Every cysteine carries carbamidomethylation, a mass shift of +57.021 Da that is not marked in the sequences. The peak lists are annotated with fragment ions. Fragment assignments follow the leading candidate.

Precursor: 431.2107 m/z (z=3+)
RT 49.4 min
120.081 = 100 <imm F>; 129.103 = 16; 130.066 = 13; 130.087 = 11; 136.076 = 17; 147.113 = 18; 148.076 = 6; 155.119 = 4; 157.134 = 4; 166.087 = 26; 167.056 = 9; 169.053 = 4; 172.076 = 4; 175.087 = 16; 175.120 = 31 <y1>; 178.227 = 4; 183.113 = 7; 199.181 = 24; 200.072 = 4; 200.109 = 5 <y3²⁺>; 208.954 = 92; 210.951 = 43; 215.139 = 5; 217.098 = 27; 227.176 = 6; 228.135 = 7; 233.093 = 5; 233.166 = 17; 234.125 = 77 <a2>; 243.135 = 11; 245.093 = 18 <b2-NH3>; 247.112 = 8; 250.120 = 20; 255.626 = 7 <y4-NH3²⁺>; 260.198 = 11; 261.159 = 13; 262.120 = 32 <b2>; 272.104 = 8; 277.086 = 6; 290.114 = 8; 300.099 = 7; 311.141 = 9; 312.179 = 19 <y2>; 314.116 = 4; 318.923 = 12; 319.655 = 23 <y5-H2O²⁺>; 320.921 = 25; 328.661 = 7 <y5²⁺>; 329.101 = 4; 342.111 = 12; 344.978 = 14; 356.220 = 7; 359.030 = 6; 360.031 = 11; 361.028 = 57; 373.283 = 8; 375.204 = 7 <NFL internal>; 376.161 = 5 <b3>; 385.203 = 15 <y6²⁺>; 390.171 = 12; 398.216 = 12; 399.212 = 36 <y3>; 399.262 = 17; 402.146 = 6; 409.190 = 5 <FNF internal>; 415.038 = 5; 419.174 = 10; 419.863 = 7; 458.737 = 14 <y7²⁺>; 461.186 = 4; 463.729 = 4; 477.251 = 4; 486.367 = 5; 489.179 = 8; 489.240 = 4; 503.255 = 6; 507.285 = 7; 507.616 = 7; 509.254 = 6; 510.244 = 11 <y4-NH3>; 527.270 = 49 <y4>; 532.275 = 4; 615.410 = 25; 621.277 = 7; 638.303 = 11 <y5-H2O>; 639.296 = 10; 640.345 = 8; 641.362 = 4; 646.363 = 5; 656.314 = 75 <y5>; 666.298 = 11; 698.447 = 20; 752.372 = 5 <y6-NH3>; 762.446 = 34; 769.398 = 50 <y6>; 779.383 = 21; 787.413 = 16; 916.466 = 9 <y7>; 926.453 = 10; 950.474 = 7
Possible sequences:
- NFNFLEQSHR - 99%
Modifications: none; Calculated monoisotopic mass: 1290.6105 Da; Explained intensity: 39%; Bond coverage: 8 of 9; From protein: Cilia- and flagella-associated protein 61 N-terminal domain-containing protein (PBANKA_1450400, A0A509ASL6); Organism: Plasmodium berghei; Observed mass: 1290.610 Da

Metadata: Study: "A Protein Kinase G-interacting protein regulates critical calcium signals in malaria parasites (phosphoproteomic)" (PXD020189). This one is from Plasmodium berghei ANKA. Sample conditions: strain: ANKA. Protein cleavage by trypsin. Which instrument? Orbitrap Fusion Lumos.